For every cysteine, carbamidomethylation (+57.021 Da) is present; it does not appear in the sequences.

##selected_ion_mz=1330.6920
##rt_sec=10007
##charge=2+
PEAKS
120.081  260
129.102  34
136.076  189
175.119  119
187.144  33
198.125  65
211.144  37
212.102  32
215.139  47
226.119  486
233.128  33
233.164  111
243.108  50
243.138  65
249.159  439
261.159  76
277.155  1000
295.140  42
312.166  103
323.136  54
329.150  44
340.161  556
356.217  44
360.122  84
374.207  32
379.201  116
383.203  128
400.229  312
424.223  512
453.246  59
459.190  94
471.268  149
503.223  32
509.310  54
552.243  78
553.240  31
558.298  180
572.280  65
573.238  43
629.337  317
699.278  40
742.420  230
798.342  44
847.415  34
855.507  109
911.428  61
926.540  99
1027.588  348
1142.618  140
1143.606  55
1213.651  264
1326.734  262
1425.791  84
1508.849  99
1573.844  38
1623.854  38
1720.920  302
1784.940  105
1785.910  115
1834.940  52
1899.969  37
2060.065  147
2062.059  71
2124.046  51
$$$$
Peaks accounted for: 277.155 b(2), 340.161 internal PQN, 424.223 b(3), 226.119 internal PQ, 249.159 a(2), 1027.588 y(10), 629.337 y(6), 400.229 y(3), 1720.920 y(17)-CH4SO, 1213.651 y(12), 1326.734 y(13), 120.081 immonium F, 742.420 y(7), 136.076 immonium Y, 558.298 y(5), 471.268 y(4), 2060.065 y(20)-CH4SO, 1142.618 y(11), 383.203 y(3)-NH3, 175.119 y(1), 233.164 internal LF-CO, 855.507 y(8), 1508.849 y(15)-CH4SO, 926.540 y(9), 459.190 internal PDM(+15.99)V, 360.122 internal PDM(+15.99), 552.243 internal PQNPD, 261.159 internal LF, 198.125 internal PQ-CO, 453.246 internal LPQN, 243.108 internal QN, 699.278 internal PQNPDM(+15.99), 211.144 internal LP, 212.102 internal NP
Candidate peptides:
* YLFLPQNPDM(+15.99)VIADTAIIASAPQR [0.99]
Chemical formula: C120H190N30O36S
Precursor mass error: +0.6 ppm
Share of listed intensity explained: 82%
Bond coverage: 14 of 23
Organism: Proteus mirabilis
Order not fixed by the main ion series: Y1-L2, L4-V11, P22-Q23

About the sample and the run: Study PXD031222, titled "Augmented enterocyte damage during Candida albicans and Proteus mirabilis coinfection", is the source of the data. Organisms in this study: Candida albicans and Proteus mirabilis HI4320. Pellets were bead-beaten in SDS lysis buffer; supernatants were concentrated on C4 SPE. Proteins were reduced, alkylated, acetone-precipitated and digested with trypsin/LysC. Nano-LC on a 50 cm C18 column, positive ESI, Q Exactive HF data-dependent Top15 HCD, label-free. Digestion protease: trypsin. Run on Q Exactive HF.